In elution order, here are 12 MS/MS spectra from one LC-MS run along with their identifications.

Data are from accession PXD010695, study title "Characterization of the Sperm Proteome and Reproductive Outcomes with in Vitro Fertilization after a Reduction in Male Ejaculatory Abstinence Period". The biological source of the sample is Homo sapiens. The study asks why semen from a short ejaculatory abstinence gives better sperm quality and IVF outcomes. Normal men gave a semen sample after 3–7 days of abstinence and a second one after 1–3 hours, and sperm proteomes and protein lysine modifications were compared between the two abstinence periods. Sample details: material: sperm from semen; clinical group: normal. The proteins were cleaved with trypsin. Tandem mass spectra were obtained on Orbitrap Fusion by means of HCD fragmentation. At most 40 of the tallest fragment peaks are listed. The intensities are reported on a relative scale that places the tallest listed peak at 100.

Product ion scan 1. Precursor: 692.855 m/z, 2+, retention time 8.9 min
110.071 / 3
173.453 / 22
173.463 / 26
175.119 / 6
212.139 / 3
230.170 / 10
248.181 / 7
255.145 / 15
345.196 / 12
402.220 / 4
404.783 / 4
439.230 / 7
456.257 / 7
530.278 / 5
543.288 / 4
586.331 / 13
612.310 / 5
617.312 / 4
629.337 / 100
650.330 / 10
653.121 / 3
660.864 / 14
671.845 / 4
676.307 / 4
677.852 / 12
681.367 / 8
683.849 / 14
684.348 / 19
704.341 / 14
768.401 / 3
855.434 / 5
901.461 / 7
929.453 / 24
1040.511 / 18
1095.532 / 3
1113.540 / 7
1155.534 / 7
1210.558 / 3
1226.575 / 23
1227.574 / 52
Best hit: (+229.16)-DGQSSPQPSPR
Est. probability: 0.99
Elemental formula: C54[13C]4H94N17[15N]O21; Taxon: Homo sapiens; Order not fixed by the main ion series: P6-Q7, P8-S9
What each peak is:
110.071 / 3 "?"
173.453 / 22 "?"
173.463 / 26 "?"
175.119 / 6 "y1"
212.139 / 3 "?"
230.170 / 10 "intact tag"
248.181 / 7 "?"
255.145 / 15 "y2-NH3"
345.196 / 12 "b1"
402.220 / 4 "b2"
404.783 / 4 "?"
439.230 / 7 "y4-NH3"
456.257 / 7 "y4"
530.278 / 5 "b3"
543.288 / 4 "?"
586.331 / 13 "?"
612.310 / 5 "?"
617.312 / 4 "b4"
629.337 / 100 "?"
650.330 / 10 "?"
653.121 / 3 "?"
660.864 / 14 "?"
671.845 / 4 "?"
676.307 / 4 "?"
677.852 / 12 "?"
681.367 / 8 "y6"
683.849 / 14 "precursor-H2O^2+"
684.348 / 19 "precursor-NH3^2+"
704.341 / 14 "b5"
768.401 / 3 "y7"
855.434 / 5 "y8"
901.461 / 7 "a7"
929.453 / 24 "b7"
1040.511 / 18 "y10"
1095.532 / 3 "b9-H2O"
1113.540 / 7 "b9"
1155.534 / 7 "?"
1210.558 / 3 "?"
1226.575 / 23 "?"
1227.574 / 52 "?"

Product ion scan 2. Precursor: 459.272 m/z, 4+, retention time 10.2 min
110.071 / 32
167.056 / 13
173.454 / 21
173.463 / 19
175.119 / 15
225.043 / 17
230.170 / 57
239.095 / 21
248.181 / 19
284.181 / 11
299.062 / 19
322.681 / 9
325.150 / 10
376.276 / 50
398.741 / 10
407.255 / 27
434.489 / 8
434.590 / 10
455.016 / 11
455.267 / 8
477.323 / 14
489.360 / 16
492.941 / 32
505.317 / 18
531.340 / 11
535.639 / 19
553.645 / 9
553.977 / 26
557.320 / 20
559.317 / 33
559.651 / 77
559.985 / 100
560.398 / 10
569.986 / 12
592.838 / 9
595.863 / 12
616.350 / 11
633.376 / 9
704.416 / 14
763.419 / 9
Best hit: (+229.16)-REEEK(+229.16)AQEK(+229.16)
Est. probability: 0.99
Elemental formula: C70[13C]12H139N18[15N]3O25; Taxon: Homo sapiens; Order not fixed by the main ion series: R1-E3
What each peak is:
110.071 / 32 "?"
167.056 / 13 "?"
173.454 / 21 "?"
173.463 / 19 "?"
175.119 / 15 "?"
225.043 / 17 "?"
230.170 / 57 "intact tag"
239.095 / 21 "?"
248.181 / 19 "?"
284.181 / 11 "?"
299.062 / 19 "?"
322.681 / 9 "b3^2+"
325.150 / 10 "?"
376.276 / 50 "y1"
398.741 / 10 "?"
407.255 / 27 "?"
434.489 / 8 "?"
434.590 / 10 "?"
455.016 / 11 "precursor-NH3^4+"
455.267 / 8 "precursor-NH3^4+ M+1"
477.323 / 14 "?"
489.360 / 16 "?"
492.941 / 32 "?"
505.317 / 18 "y2"
531.340 / 11 "y5^2+"
535.639 / 19 "?"
553.645 / 9 "?"
553.977 / 26 "?"
557.320 / 20 "b5-NH3^2+"
559.317 / 33 "?"
559.651 / 77 "?"
559.985 / 100 "?"
560.398 / 10 "?"
569.986 / 12 "?"
592.838 / 9 "b6-NH3^2+"
595.863 / 12 "y6^2+"
616.350 / 11 "EEK(+229.16) internal"
633.376 / 9 "y3"
704.416 / 14 "y4"
763.419 / 9 "?"

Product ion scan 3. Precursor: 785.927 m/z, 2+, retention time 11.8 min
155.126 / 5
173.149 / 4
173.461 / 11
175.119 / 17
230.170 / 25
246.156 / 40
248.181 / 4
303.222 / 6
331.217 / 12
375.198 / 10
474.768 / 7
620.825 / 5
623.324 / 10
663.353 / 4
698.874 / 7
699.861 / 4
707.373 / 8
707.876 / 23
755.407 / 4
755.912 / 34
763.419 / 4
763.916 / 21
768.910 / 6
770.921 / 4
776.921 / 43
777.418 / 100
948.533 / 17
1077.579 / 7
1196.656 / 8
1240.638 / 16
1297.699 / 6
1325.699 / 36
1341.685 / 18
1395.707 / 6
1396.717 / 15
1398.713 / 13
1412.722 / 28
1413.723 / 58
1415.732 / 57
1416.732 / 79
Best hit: (+229.16)-TYESK(+229.16)EEAR
Est. probability: 0.99
Elemental formula: C62[13C]8H113N15[15N]2O23; Taxon: Homo sapiens; Order not fixed by the main ion series: S4-E6
What each peak is:
155.126 / 5 "?"
173.149 / 4 "?"
173.461 / 11 "?"
175.119 / 17 "y1"
230.170 / 25 "intact tag"
246.156 / 40 "y2"
248.181 / 4 "?"
303.222 / 6 "a1"
331.217 / 12 "b1"
375.198 / 10 "y3"
474.768 / 7 "y6^2+"
620.825 / 5 "y8^2+"
623.324 / 10 "b3"
663.353 / 4 "b7^2+"
698.874 / 7 "b8^2+"
699.861 / 4 "?"
707.373 / 8 "?"
707.876 / 23 "?"
755.407 / 4 "?"
755.912 / 34 "?"
763.419 / 4 "?"
763.916 / 21 "?"
768.910 / 6 "?"
770.921 / 4 "?"
776.921 / 43 "precursor-H2O^2+"
777.418 / 100 "precursor-NH3^2+"
948.533 / 17 "y6"
1077.579 / 7 "y7"
1196.656 / 8 "b6"
1240.638 / 16 "y8"
1297.699 / 6 "a7"
1325.699 / 36 "b7"
1341.685 / 18 "?"
1395.707 / 6 "?"
1396.717 / 15 "?"
1398.713 / 13 "?"
1412.722 / 28 "?"
1413.723 / 58 "?"
1415.732 / 57 "?"
1416.732 / 79 "?"

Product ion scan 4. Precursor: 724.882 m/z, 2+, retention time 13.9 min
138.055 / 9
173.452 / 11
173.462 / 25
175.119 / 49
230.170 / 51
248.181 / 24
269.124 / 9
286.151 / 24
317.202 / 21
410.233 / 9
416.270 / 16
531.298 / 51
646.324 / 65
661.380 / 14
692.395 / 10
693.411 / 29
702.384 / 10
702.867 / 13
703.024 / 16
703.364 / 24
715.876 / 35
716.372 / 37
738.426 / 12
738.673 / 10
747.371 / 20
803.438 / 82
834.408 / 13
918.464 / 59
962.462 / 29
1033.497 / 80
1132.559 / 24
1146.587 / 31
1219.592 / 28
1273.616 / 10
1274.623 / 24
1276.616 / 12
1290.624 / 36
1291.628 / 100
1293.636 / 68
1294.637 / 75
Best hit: (+229.16)-SVDDTSQAIQR
Est. probability: 0.99
Elemental formula: C56[13C]4H102N17[15N]O23; Taxon: Homo sapiens; Order not fixed by the main ion series: none
What each peak is:
138.055 / 9 "?"
173.452 / 11 "?"
173.462 / 25 "?"
175.119 / 49 "y1"
230.170 / 51 "intact tag"
248.181 / 24 "?"
269.124 / 9 "?"
286.151 / 24 "y2-NH3"
317.202 / 21 "b1"
410.233 / 9 "?"
416.270 / 16 "b2"
531.298 / 51 "b3"
646.324 / 65 "b4"
661.380 / 14 "?"
692.395 / 10 "?"
693.411 / 29 "?"
702.384 / 10 "y6"
702.867 / 13 "?"
703.024 / 16 "?"
703.364 / 24 "?"
715.876 / 35 "precursor-H2O^2+"
716.372 / 37 "precursor-NH3^2+"
738.426 / 12 "?"
738.673 / 10 "?"
747.371 / 20 "b5"
803.438 / 82 "y7"
834.408 / 13 "b6"
918.464 / 59 "y8"
962.462 / 29 "b7"
1033.497 / 80 "b8"
1132.559 / 24 "y10"
1146.587 / 31 "b9"
1219.592 / 28 "?"
1273.616 / 10 "?"
1274.623 / 24 "?"
1276.616 / 12 "?"
1290.624 / 36 "?"
1291.628 / 100 "?"
1293.636 / 68 "?"
1294.637 / 75 "?"

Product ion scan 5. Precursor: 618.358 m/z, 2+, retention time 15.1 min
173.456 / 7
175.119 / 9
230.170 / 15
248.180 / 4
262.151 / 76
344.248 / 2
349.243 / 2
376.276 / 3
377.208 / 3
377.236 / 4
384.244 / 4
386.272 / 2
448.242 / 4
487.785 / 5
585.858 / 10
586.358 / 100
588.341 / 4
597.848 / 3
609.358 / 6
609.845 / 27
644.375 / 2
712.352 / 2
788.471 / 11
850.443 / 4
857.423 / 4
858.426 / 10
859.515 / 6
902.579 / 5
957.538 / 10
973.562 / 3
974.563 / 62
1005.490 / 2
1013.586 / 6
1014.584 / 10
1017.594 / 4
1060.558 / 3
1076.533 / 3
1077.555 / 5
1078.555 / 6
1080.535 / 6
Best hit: (+229.16)-RFQVVDSR
Est. probability: 0.85
Alternative assignments: another sequence or form (confidence 0.15)
Elemental formula: C51[13C]4H91N16[15N]O15; Taxon: Homo sapiens; Order not fixed by the main ion series: F2-D6
What each peak is:
173.456 / 7 "?"
175.119 / 9 "y1"
230.170 / 15 "intact tag"
248.180 / 4 "?"
262.151 / 76 "y2"
344.248 / 2 "?"
349.243 / 2 "?"
376.276 / 3 "?"
377.208 / 3 "?"
377.236 / 4 "?"
384.244 / 4 "?"
386.272 / 2 "b1"
448.242 / 4 "?"
487.785 / 5 "b6^2+"
585.858 / 10 "?"
586.358 / 100 "?"
588.341 / 4 "?"
597.848 / 3 "?"
609.358 / 6 "?"
609.845 / 27 "precursor-NH3^2+"
644.375 / 2 "b3-NH3"
712.352 / 2 "?"
788.471 / 11 "?"
850.443 / 4 "y7"
857.423 / 4 "?"
858.426 / 10 "?"
859.515 / 6 "?"
902.579 / 5 "?"
957.538 / 10 "b6-NH3"
973.562 / 3 "?"
974.563 / 62 "b6"
1005.490 / 2 "?"
1013.586 / 6 "?"
1014.584 / 10 "?"
1017.594 / 4 "?"
1060.558 / 3 "?"
1076.533 / 3 "?"
1077.555 / 5 "?"
1078.555 / 6 "?"
1080.535 / 6 "?"

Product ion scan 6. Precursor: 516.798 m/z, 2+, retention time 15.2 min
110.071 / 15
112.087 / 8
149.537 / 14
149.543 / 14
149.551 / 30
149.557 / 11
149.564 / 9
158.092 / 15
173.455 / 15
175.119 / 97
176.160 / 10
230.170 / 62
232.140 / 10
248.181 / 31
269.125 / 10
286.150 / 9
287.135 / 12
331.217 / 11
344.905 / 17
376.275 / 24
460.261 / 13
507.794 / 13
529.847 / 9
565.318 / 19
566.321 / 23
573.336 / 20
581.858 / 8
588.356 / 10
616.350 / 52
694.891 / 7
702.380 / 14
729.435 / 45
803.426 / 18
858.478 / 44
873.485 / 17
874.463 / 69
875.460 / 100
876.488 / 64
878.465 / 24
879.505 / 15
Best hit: (+229.16)-TEGVLER
Est. probability: 0.95
Elemental formula: C41[13C]4H78N11[15N]O15; Taxon: Homo sapiens; Order not fixed by the main ion series: G3-V4
What each peak is:
110.071 / 15 "?"
112.087 / 8 "immonium R-NH3"
149.537 / 14 "?"
149.543 / 14 "?"
149.551 / 30 "?"
149.557 / 11 "?"
149.564 / 9 "?"
158.092 / 15 "y1-NH3"
173.455 / 15 "?"
175.119 / 97 "y1"
176.160 / 10 "?"
230.170 / 62 "intact tag"
232.140 / 10 "?"
248.181 / 31 "?"
269.125 / 10 "?"
286.150 / 9 "y2-H2O"
287.135 / 12 "y2-NH3"
331.217 / 11 "b1"
344.905 / 17 "?"
376.275 / 24 "?"
460.261 / 13 "b2"
507.794 / 13 "precursor-H2O^2+"
529.847 / 9 "?"
565.318 / 19 "?"
566.321 / 23 "?"
573.336 / 20 "y5"
581.858 / 8 "?"
588.356 / 10 "a4"
616.350 / 52 "b4"
694.891 / 7 "?"
702.380 / 14 "y6"
729.435 / 45 "b5"
803.426 / 18 "?"
858.478 / 44 "b6"
873.485 / 17 "?"
874.463 / 69 "?"
875.460 / 100 "?"
876.488 / 64 "?"
878.465 / 24 "?"
879.505 / 15 "?"

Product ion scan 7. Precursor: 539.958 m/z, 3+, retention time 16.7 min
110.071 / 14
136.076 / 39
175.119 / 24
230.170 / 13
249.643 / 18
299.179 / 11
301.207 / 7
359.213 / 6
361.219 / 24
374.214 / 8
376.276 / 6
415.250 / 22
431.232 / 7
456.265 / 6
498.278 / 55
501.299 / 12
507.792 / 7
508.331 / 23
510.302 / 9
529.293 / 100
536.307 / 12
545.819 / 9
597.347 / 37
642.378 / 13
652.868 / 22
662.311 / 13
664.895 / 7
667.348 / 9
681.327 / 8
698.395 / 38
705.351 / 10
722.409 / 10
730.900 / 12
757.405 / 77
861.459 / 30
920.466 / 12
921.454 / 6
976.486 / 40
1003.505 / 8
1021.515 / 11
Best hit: (+229.16)-ANNIDYTVHSVR
Est. probability: 0.99
Elemental formula: C67[13C]4H113N20[15N]O22; Taxon: Homo sapiens; Order not fixed by the main ion series: S10-V11
What each peak is:
110.071 / 14 "immonium H"
136.076 / 39 "immonium Y"
175.119 / 24 "y1"
230.170 / 13 "intact tag"
249.643 / 18 "y4^2+"
299.179 / 11 "y5^2+"
301.207 / 7 "b1"
359.213 / 6 "?"
361.219 / 24 "y3"
374.214 / 8 "?"
376.276 / 6 "?"
415.250 / 22 "b2"
431.232 / 7 "y7^2+"
456.265 / 6 "?"
498.278 / 55 "y4"
501.299 / 12 "a3"
507.792 / 7 "?"
508.331 / 23 "?"
510.302 / 9 "?"
529.293 / 100 "b3"
536.307 / 12 "?"
545.819 / 9 "?"
597.347 / 37 "y5"
642.378 / 13 "b4"
652.868 / 22 "?"
662.311 / 13 "?"
664.895 / 7 "?"
667.348 / 9 "?"
681.327 / 8 "?"
698.395 / 38 "y6"
705.351 / 10 "?"
722.409 / 10 "?"
730.900 / 12 "?"
757.405 / 77 "b5"
861.459 / 30 "y7"
920.466 / 12 "b6"
921.454 / 6 "?"
976.486 / 40 "y8"
1003.505 / 8 "b7-H2O"
1021.515 / 11 "b7"

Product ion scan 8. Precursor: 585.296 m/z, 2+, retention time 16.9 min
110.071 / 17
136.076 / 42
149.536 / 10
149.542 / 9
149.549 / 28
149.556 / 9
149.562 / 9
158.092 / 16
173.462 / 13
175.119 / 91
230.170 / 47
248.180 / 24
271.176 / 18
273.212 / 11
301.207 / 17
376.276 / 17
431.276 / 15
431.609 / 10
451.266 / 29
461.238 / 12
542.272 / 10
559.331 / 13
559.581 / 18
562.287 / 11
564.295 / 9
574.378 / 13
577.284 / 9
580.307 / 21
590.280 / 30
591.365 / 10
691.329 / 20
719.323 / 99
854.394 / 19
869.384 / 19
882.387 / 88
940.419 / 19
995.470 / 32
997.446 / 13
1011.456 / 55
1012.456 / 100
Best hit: (+229.16)-AC(+57.02)EEYLR
Est. probability: 0.99
Elemental formula: C47[13C]4H81N12[15N]O16S; Taxon: Homo sapiens; Order not fixed by the main ion series: none
What each peak is:
110.071 / 17 "?"
136.076 / 42 "immonium Y"
149.536 / 10 "?"
149.542 / 9 "?"
149.549 / 28 "?"
149.556 / 9 "?"
149.562 / 9 "?"
158.092 / 16 "y1-NH3"
173.462 / 13 "?"
175.119 / 91 "y1"
230.170 / 47 "intact tag"
248.180 / 24 "?"
271.176 / 18 "y2-NH3"
273.212 / 11 "a1"
301.207 / 17 "b1"
376.276 / 17 "?"
431.276 / 15 "?"
431.609 / 10 "?"
451.266 / 29 "y3"
461.238 / 12 "b2"
542.272 / 10 "?"
559.331 / 13 "?"
559.581 / 18 "?"
562.287 / 11 "a3"
564.295 / 9 "?"
574.378 / 13 "?"
577.284 / 9 "?"
580.307 / 21 "y4"
590.280 / 30 "b3"
591.365 / 10 "?"
691.329 / 20 "a4"
719.323 / 99 "b4"
854.394 / 19 "a5"
869.384 / 19 "y6"
882.387 / 88 "b5"
940.419 / 19 "?"
995.470 / 32 "b6"
997.446 / 13 "?"
1011.456 / 55 "?"
1012.456 / 100 "?"

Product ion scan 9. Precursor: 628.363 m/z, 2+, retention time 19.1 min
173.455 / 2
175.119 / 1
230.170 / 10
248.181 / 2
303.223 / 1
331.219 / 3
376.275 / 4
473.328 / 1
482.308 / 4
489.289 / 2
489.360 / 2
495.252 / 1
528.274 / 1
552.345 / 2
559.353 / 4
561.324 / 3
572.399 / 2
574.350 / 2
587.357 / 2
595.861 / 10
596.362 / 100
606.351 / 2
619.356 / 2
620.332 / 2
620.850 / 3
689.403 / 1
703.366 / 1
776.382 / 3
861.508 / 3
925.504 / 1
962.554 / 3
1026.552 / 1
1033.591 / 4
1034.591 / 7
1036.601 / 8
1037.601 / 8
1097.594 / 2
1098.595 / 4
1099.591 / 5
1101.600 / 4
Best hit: (+229.16)-TGTMM(+15.99)LK(+229.16)
Est. probability: 0.85
Alternative assignments: another sequence or form (confidence 0.15)
Elemental formula: C48[13C]8H100N10[15N]2O15S2; Taxon: Homo sapiens; Order not fixed by the main ion series: G2-T3
What each peak is:
173.455 / 2 "?"
175.119 / 1 "?"
230.170 / 10 "intact tag"
248.181 / 2 "?"
303.223 / 1 "a1"
331.219 / 3 "b1"
376.275 / 4 "y1"
473.328 / 1 "?"
482.308 / 4 "?"
489.289 / 2 "b3"
489.360 / 2 "y2"
495.252 / 1 "?"
528.274 / 1 "?"
552.345 / 2 "?"
559.353 / 4 "?"
561.324 / 3 "?"
572.399 / 2 "y3-CH4SO"
574.350 / 2 "?"
587.357 / 2 "?"
595.861 / 10 "?"
596.362 / 100 "precursor-CH4SO^2+"
606.351 / 2 "?"
619.356 / 2 "precursor-H2O^2+"
620.332 / 2 "b4"
620.850 / 3 "?"
689.403 / 1 "?"
703.366 / 1 "b5-CH4SO"
776.382 / 3 "?"
861.508 / 3 "y6-CH4SO"
925.504 / 1 "y6"
962.554 / 3 "?"
1026.552 / 1 "?"
1033.591 / 4 "?"
1034.591 / 7 "?"
1036.601 / 8 "?"
1037.601 / 8 "?"
1097.594 / 2 "?"
1098.595 / 4 "?"
1099.591 / 5 "?"
1101.600 / 4 "?"

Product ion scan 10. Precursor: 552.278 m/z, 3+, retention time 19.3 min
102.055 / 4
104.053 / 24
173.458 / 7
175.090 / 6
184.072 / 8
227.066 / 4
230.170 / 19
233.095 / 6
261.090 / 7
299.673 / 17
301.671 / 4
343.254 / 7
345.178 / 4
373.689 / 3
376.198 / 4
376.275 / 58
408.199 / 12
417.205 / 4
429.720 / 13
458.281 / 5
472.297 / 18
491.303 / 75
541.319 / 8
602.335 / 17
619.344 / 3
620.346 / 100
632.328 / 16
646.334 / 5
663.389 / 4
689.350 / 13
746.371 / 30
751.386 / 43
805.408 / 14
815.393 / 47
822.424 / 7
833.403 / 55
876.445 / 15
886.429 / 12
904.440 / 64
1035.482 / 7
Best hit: (+229.16)-LEC(+57.02)GGSAMEDK(+229.16)
Est. probability: 0.99
Elemental formula: C62[13C]8H117N15[15N]2O24S2; Taxon: Homo sapiens; Order not fixed by the main ion series: none
What each peak is:
102.055 / 4 "immonium E"
104.053 / 24 "immonium M"
173.458 / 7 "?"
175.090 / 6 "?"
184.072 / 8 "?"
227.066 / 4 "?"
230.170 / 19 "intact tag"
233.095 / 6 "ME-CO internal"
261.090 / 7 "ME internal"
299.673 / 17 "?"
301.671 / 4 "y3-H2O^2+"
343.254 / 7 "b1"
345.178 / 4 "?"
373.689 / 3 "?"
376.198 / 4 "y4^2+"
376.275 / 58 "y1"
408.199 / 12 "?"
417.205 / 4 "?"
429.720 / 13 "?"
458.281 / 5 "?"
472.297 / 18 "b2"
491.303 / 75 "y2"
541.319 / 8 "?"
602.335 / 17 "y3-H2O"
619.344 / 3 "?"
620.346 / 100 "y3"
632.328 / 16 "b3"
646.334 / 5 "?"
663.389 / 4 "?"
689.350 / 13 "b4"
746.371 / 30 "b5"
751.386 / 43 "y4"
805.408 / 14 "a6"
815.393 / 47 "b6-H2O"
822.424 / 7 "y5"
833.403 / 55 "b6"
876.445 / 15 "a7"
886.429 / 12 "b7-H2O"
904.440 / 64 "b7"
1035.482 / 7 "b8"

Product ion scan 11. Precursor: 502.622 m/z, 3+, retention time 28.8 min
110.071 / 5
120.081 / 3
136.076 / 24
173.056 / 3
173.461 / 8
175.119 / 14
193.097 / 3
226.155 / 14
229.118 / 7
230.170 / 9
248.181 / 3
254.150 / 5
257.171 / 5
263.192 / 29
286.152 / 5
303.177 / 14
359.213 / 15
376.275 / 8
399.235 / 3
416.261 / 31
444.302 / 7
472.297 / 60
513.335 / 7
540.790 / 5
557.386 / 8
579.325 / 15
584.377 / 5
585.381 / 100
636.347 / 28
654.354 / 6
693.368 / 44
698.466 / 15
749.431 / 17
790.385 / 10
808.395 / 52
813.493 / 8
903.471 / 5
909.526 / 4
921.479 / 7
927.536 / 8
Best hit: (+229.16)-ELLLDGGYLQR
Est. probability: 0.99
Elemental formula: C65[13C]4H113N16[15N]O20; Taxon: Homo sapiens; Order not fixed by the main ion series: none
What each peak is:
110.071 / 5 "?"
120.081 / 3 "?"
136.076 / 24 "immonium Y"
173.056 / 3 "DG internal"
173.461 / 8 "?"
175.119 / 14 "y1"
193.097 / 3 "?"
226.155 / 14 "?"
229.118 / 7 "LD internal"
230.170 / 9 "intact tag"
248.181 / 3 "?"
254.150 / 5 "?"
257.171 / 5 "?"
263.192 / 29 "?"
286.152 / 5 "y2-NH3"
303.177 / 14 "y2"
359.213 / 15 "b1"
376.275 / 8 "?"
399.235 / 3 "y3-NH3"
416.261 / 31 "y3"
444.302 / 7 "a2"
472.297 / 60 "b2"
513.335 / 7 "?"
540.790 / 5 "?"
557.386 / 8 "a3"
579.325 / 15 "y4"
584.377 / 5 "?"
585.381 / 100 "b3"
636.347 / 28 "y5"
654.354 / 6 "?"
693.368 / 44 "y6"
698.466 / 15 "b4"
749.431 / 17 "?"
790.385 / 10 "y7-H2O"
808.395 / 52 "y7"
813.493 / 8 "b5"
903.471 / 5 "y8-H2O"
909.526 / 4 "b7-H2O"
921.479 / 7 "y8"
927.536 / 8 "b7"

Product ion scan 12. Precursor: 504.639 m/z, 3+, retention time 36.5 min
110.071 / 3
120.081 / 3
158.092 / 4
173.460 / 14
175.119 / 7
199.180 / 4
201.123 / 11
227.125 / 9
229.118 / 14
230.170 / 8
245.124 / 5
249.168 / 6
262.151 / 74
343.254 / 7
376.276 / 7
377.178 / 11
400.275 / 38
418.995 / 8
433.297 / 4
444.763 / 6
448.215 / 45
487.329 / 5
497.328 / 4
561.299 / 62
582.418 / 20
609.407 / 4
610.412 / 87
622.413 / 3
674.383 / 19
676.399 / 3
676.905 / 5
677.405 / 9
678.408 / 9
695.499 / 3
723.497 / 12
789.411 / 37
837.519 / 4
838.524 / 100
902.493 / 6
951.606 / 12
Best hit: (+229.16)-LGPLLDILADSR
Est. probability: 0.99
Elemental formula: C65[13C]4H119N16[15N]O20; Taxon: Homo sapiens; Order not fixed by the main ion series: none
What each peak is:
110.071 / 3 "?"
120.081 / 3 "?"
158.092 / 4 "y1-NH3"
173.460 / 14 "?"
175.119 / 7 "y1"
199.180 / 4 "?"
201.123 / 11 "LD-CO internal"
227.125 / 9 "?"
229.118 / 14 "LD internal"
230.170 / 8 "intact tag"
245.124 / 5 "y2-NH3"
249.168 / 6 "?"
262.151 / 74 "y2"
343.254 / 7 "b1"
376.276 / 7 "?"
377.178 / 11 "y3"
400.275 / 38 "b2"
418.995 / 8 "?"
433.297 / 4 "?"
444.763 / 6 "?"
448.215 / 45 "y4"
487.329 / 5 "?"
497.328 / 4 "b3"
561.299 / 62 "y5"
582.418 / 20 "a4"
609.407 / 4 "?"
610.412 / 87 "b4"
622.413 / 3 "?"
674.383 / 19 "y6"
676.399 / 3 "?"
676.905 / 5 "?"
677.405 / 9 "?"
678.408 / 9 "?"
695.499 / 3 "a5"
723.497 / 12 "b5"
789.411 / 37 "y7"
837.519 / 4 "?"
838.524 / 100 "b6"
902.493 / 6 "y8"
951.606 / 12 "b7"